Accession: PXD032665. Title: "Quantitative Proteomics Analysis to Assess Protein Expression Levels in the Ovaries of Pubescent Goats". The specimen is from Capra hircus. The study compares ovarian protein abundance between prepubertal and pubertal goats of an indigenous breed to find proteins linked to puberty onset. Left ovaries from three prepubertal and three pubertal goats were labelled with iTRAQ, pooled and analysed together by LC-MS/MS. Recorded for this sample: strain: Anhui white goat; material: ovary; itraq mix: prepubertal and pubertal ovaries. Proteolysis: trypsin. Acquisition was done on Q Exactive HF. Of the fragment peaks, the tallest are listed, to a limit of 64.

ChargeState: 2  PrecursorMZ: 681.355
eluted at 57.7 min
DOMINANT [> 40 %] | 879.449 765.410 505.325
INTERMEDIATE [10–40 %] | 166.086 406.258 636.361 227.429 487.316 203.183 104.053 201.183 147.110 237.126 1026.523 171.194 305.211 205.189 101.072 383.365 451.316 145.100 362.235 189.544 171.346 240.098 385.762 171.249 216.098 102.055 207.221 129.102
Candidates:
1. (itraq8)-TVMENFVAF (99%)
Intensity explained: 58%
Measured neutral mass: 1360.695 Da
Peptide ends: one end was not made by the enzyme
Order not fixed by the main ion series: none
Identified fragments:
879.449,b5
765.410,b4
505.325,b2
166.086,y1
406.258,b1
636.361,b3
487.316,b2-H2O
104.053,imm. M
237.126,y2
1026.523,b6
305.211,tag ion
102.055,imm. E